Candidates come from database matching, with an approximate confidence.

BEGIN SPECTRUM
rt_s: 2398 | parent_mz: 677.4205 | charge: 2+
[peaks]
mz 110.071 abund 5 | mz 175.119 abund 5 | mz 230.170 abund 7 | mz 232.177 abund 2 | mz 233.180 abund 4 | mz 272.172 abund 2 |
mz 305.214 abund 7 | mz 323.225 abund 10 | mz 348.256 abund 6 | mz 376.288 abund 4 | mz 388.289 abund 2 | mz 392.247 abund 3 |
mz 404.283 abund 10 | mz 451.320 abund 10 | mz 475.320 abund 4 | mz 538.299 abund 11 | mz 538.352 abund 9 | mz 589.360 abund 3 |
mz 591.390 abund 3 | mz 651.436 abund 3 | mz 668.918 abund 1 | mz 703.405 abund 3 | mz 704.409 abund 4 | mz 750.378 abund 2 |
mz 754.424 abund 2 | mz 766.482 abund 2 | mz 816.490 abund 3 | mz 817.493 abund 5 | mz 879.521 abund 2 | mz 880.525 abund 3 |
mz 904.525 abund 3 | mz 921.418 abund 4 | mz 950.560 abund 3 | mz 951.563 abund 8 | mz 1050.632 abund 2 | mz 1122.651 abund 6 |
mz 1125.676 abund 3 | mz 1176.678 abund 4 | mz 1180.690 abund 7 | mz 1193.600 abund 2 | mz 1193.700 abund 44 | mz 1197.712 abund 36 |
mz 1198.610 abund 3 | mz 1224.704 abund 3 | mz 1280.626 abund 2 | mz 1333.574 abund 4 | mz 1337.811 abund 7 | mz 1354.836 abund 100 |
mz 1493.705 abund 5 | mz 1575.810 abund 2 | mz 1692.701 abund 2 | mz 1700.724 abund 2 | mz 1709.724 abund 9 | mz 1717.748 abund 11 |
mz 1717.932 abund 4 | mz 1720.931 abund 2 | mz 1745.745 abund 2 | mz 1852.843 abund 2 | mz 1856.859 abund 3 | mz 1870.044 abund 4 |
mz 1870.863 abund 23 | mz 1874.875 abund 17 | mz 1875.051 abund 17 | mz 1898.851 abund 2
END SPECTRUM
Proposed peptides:
1. (+304.21)-VANNISK(+304.21), probability 90%
Theoretical neutral mass: 1352.8273 Da
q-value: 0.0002
Order not fixed by the main ion series: none
Assigned peaks:
y1	451.320
y2	538.352
y3	651.436
y5	879.521
y6	950.560
b1	404.283
b2	475.320
b3	589.360
b4	703.405
b5	816.490
a1	376.288
whole tag	305.214

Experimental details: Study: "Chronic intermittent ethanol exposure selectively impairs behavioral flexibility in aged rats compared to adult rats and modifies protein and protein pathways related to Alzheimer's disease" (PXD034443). The material is from Rattus norvegicus. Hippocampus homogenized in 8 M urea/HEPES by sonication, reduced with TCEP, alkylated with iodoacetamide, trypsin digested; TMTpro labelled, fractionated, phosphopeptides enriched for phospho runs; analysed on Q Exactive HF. Proteins were digested with trypsin. Which instrument? Q Exactive HF.